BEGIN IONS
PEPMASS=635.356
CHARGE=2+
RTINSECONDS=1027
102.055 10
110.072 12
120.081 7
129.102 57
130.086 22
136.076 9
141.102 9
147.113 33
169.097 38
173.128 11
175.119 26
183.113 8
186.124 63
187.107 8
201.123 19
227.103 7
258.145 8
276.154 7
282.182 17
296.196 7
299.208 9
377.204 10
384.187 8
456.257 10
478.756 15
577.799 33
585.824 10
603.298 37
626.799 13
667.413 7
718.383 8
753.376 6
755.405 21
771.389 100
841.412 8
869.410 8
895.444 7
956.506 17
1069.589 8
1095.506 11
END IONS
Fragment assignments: 147.113 -> y1 | 276.154 -> y2 | 377.204 -> y3 | 603.298 -> y5 | 771.389 -> y7 | 956.506 -> y8 | 478.756 -> y8++ | 1069.589 -> y9 | 585.824 -> y10++ | 201.123 -> b2 | 667.413 -> b6 | 129.102 -> y1-H2O | 130.086 -> y1-NH3 | 258.145 -> y2-H2O | 753.376 -> y7-H2O | 183.113 -> b2-H2O | 296.196 -> b3-H2O | 173.128 -> a2 | 141.102 -> internal-PA-CO | 169.097 -> internal-PA | 227.103 -> internal-PE | 299.208 -> internal-IK[+57.0215] | 102.055 -> imm(E)
Match: VTIK[+57.0215]PAPETEK
Estimated confidence: 90%
Mods: carbamidomethylation on K4
Chemical formula: C56H96N14O19
Residues the ladder does not order: P5-A6, P7-E8

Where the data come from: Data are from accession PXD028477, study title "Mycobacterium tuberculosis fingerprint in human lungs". Organisms in this study: Homo sapiens and Mycobacterium tuberculosis H37Rv. Conditions of this sample: material: exhaled breath condensate; extract: total protein, trypsin digest. Digestion protease: trypsin. Instrument = Q Exactive HF-X.